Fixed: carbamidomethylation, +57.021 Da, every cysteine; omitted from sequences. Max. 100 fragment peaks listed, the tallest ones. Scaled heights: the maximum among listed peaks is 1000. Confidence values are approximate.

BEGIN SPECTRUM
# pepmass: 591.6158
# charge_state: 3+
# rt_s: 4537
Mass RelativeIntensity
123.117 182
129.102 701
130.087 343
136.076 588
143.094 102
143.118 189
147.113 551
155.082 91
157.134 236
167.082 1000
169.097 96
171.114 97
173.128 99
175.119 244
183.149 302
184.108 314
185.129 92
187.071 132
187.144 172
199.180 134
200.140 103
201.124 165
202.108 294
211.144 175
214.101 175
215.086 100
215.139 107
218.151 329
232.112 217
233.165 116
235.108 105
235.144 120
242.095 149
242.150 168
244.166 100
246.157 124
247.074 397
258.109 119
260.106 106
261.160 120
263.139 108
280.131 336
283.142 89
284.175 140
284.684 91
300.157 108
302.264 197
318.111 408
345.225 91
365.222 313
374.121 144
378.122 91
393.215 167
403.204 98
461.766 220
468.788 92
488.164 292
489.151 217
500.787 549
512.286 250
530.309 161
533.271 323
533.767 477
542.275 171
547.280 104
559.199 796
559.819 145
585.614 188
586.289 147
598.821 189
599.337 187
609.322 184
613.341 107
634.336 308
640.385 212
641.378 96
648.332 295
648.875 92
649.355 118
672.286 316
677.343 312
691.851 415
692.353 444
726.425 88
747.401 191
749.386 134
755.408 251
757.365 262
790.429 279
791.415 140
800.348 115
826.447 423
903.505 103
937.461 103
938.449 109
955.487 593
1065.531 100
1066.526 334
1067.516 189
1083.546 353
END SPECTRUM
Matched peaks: 147.113 (y_1 +K), 218.151 (y_2 +A), 365.222 (y_3 +F), 512.286 (y_4 +F), 640.385 (y_5 +K), 755.408 (y_6 +D), 826.447 (y_7 +A), 955.487 (y_8 +E), 1083.546 (y_9 +Q), 542.275 (y_9++), 598.821 (y_10++ +I), 634.336 (y_11++ +A), 691.851 (y_12++ +D), 757.365 (y_13++ +M), 260.106 (b_2 +QM), 129.102 (y_1-H2O), 130.087 (y_1-NH3), 200.140 (y_2-H2O), 201.124 (y_2-NH3), 1065.531 (y_9-H2O), 1066.526 (y_9-NH3), 533.271 (y_9-H2O++), 533.767 (y_9-NH3++), 242.095 (b_2-H2O), 374.121 (b_3-NH3), 488.164 (b_4-H2O), 489.151 (b_4-NH3), 559.199 (b_5-H2O), 672.286 (b_6-H2O), 800.348 (b_7-H2O), 232.112 (a_2), 585.614 (precursor-H2O+++), 157.134 (internal AI-CO), 185.129 (internal AI), 187.071 (internal DA), 242.150 (internal IQ), 247.074 (internal MD), 258.109 (internal QE), 300.157 (internal DAI), 318.111 (internal MDA), 692.353 (y_12++ isotope)
Proposed sequence: QMMDAIQEADKFFAK
Assignment confidence: 0.99
Monoisotopic mass: 1771.8273 Da
Mass error: -1.0 ppm
Matched intensity: 52%
Bonds covered: 13 of 14
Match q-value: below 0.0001
Measured neutral mass: 1771.826 Da
Stretches of unproven order: Q1-M2

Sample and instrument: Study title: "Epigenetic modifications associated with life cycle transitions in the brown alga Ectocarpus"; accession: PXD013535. Organism(s): Ectocarpus siliculosus. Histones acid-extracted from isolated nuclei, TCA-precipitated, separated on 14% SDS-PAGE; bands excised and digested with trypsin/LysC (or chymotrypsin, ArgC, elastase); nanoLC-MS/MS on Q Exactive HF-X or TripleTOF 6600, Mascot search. The sample: strain: Ec32; material: histones from isolated nuclei; extract: acid-extracted histones, SDS-PAGE gel band, protease digest. For digestion, trypsin was used. Instrument used: Q Exactive HF-X. Fragmentation used: HCD.